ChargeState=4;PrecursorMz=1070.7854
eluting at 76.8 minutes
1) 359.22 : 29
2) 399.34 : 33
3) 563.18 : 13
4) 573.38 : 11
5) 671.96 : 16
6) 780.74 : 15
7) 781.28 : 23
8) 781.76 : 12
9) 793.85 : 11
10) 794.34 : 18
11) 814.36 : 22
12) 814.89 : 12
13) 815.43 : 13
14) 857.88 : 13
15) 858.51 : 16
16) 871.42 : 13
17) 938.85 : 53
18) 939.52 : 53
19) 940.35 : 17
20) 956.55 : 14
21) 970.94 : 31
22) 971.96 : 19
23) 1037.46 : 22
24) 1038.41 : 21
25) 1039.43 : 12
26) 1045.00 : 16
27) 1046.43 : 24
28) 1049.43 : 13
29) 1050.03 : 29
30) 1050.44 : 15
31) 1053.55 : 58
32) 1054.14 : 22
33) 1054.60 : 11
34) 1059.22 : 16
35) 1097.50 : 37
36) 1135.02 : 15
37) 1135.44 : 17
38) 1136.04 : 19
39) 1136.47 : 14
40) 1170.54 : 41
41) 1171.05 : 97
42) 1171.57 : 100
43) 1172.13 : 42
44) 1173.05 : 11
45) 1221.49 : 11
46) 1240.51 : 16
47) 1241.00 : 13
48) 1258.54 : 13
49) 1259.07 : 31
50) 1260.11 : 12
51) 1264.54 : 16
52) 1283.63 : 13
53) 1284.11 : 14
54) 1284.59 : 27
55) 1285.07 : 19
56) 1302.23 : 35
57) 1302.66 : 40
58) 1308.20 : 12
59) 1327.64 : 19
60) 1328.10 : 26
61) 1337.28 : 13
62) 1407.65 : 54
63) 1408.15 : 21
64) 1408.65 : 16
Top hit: [+304.2071]-EK[+304.2071]EPSYPM[+15.9949]PVQETQAPESPGENSEQALQ[+0.9840]TLSPR
Probability correct: 40%
Other possibilities: [+304.2071]-EK[+304.2071]EPSYPM[+15.9949]PVQETQAPESPGENSEQALQTLSPR picked at isotope +1, probability 10%; [+304.2071]-EK[+304.2071]EPSYPM[+15.9949]PVQETQAPESPGEN[+0.9840]SEQALQTLSPR, probability 5%; something else, probability 45%
Marked peaks (best match): y3 at 359.22, y5 at 573.38, y15^2 at 814.36, y16^2 at 857.88, y18^2 at 970.94, b6^2 at 671.96, b8^2 at 793.85, b14^2 at 1135.44, b15^2 at 1171.05, b17^2 at 1284.11, y12-17 or b18^2 at 1327.64

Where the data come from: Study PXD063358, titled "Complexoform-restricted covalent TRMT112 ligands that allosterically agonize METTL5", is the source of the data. Taxon: Homo sapiens. Experimental condition: strain: Ramos; material: cells; extract: streptavidin enrichment of probe-labelled proteins (protein-directed ABPP); method: TMT multiplex, MS3, Orbitrap; multiplexed conditions: DMSO or competitors FWG-1A, FWG-1B, FWG-2A, FWG-2B (50 µM, 3 h) followed by alkyne probes FWG-3A, FWG-3B, FWG-4A, FWG-4B (10 µM, 1 h); fraction: 05. The digestion used trypsin. Peptides were fragmented with CID. Fragment masses are of low resolution, good to about 0.5 m/z.